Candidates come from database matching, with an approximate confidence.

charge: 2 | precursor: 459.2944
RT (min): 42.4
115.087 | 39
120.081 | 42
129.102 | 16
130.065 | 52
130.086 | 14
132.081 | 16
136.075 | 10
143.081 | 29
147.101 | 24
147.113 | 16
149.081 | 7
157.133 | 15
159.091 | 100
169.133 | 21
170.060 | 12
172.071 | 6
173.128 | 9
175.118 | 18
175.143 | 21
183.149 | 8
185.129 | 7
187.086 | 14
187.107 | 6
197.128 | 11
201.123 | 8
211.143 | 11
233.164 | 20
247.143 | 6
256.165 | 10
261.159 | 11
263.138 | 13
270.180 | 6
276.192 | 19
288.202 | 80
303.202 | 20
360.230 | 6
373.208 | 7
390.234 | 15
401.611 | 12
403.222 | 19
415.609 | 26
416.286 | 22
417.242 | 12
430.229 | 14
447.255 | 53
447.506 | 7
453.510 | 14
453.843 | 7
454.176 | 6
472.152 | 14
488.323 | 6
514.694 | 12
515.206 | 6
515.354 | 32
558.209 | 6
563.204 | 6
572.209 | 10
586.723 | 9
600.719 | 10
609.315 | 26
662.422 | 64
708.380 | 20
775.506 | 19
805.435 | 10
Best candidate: AAIFVLGVK
Chance of being right: 99%
Calculated mass: 916.5746 Da | Error: -0.4 ppm | Share of listed intensity explained: 28% | Cleavages seen: 6 of 8 | Order not fixed by the main ion series: G7-V8
Peak annotations: [(115.087, "a2"), (120.081, "imm F"), (129.102, "y1-H2O"), (130.086, "y1-NH3"), (143.081, "b2"), (147.113, "y1"), (256.165, "b3"), (270.180, "internal VLG"), (303.202, "y3"), (360.230, "internal IFV"), (416.286, "y4"), (515.354, "y5"), (662.422, "y6"), (775.506, "y7")]

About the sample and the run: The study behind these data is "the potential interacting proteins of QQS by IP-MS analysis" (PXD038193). Sample origin: Arabidopsis thaliana. Proteolytic enzyme: trypsin. Mass spectrometer LTQ, fragmentation HCD.